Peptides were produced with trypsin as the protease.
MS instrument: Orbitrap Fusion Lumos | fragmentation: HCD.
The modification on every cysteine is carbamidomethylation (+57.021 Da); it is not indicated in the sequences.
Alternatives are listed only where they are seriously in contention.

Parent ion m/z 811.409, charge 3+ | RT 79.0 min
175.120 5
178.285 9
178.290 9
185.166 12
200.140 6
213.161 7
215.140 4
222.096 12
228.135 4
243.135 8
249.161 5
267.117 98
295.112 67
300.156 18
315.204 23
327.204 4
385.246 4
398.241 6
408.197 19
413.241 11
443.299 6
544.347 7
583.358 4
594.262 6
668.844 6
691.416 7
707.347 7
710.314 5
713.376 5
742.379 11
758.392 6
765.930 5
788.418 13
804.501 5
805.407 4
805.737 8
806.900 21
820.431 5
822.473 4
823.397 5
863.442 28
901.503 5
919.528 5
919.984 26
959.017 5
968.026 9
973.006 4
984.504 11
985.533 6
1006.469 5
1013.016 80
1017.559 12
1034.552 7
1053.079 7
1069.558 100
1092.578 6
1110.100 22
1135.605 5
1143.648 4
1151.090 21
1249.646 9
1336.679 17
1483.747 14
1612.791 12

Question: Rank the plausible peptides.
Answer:
1. MYLGELIEFSNTDDLFTKPAK (secure, 99%)

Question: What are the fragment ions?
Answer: 200.14 -> y2-18, 215.14 -> internal EL-28, 243.14 -> internal EL, 267.12 -> a2, 295.11 -> b2, 300.16 -> internal LGE, 315.20 -> y3, 327.20 -> internal TKP, 398.24 -> internal TKPA, 408.20 -> b3, 413.24 -> internal LGEL, 443.30 -> y4, 544.35 -> y5, 594.26 -> b5, 668.84 -> y12^2, 691.42 -> y6, 707.35 -> b6, 713.38 -> y19^3, 742.38 -> y13^2, 804.50 -> y7, 805.41 -> precursor-18^3, 805.74 -> precursor-17^3, 806.90 -> y14^2, 820.43 -> b7, 863.44 -> y15^2, 919.53 -> y8, 919.98 -> y16^2, 984.50 -> y17^2, 1013.02 -> y18^2, 1034.55 -> y9, 1069.56 -> y19^2, 1135.61 -> y10, 1151.09 -> y20^2, 1249.65 -> y11, 1336.68 -> y12, 1483.75 -> y13, 1612.79 -> y14